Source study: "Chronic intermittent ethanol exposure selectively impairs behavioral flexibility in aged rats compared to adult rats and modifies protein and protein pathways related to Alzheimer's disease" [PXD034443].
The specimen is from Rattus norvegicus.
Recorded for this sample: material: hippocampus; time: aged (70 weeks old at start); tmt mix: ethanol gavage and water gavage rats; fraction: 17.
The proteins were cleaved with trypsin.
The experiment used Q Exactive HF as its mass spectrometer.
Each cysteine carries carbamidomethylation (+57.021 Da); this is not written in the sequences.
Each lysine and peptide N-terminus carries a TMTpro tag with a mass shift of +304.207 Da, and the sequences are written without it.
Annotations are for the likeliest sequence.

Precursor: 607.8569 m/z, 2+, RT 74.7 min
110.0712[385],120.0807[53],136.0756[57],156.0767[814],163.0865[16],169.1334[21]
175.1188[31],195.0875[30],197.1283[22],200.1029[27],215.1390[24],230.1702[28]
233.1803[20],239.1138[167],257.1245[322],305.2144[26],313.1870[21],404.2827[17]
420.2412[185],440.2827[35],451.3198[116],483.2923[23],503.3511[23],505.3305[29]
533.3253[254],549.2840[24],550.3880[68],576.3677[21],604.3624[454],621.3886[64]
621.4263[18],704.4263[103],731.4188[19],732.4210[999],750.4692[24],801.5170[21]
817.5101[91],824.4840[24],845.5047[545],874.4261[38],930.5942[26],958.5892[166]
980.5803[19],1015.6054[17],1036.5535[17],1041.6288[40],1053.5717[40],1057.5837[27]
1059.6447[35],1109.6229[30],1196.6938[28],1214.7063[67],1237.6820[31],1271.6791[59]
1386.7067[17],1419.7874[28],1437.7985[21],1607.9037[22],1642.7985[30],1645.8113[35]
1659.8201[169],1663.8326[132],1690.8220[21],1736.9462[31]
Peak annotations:
- 110.0712: Imm-H
- 156.0767: y1+
- 197.1283: internal-LT-H2O
- 200.1029: internal-AQ
- 215.1390: internal-LT
- 239.1138: y2-H2O+
- 257.1245: y2+
- 305.2144: intact tag
- 313.1870: internal-IAQ
- 420.2412: b1+
- 483.2923: y4+
- 505.3305: a2+
- 533.3253: b2+
- 576.3677: a3+
- 604.3624: b3+
- 704.4263: a4+
- 732.4210: b4+
- 817.5101: a5+
- 845.5047: b5+
- 930.5942: a6+
- 958.5892: b6+
- 1041.6288: b7-H2O+
- 1059.6447: b7+
- 1214.7063: precursor+
Leading candidate: DIAQLLTH
Posterior probability: 0.99
Chemical formula: C48[13C]7H92N12[15N]2O16
Mass error: +0.1 ppm
Intensity explained: 76%
Bonds covered: 7 of 7
Protein match: Protein SCAI (Scai, A0A8I6GB80)
Residues: 514-521
Species: Rattus norvegicus
Cleavage: one end was not made by the enzyme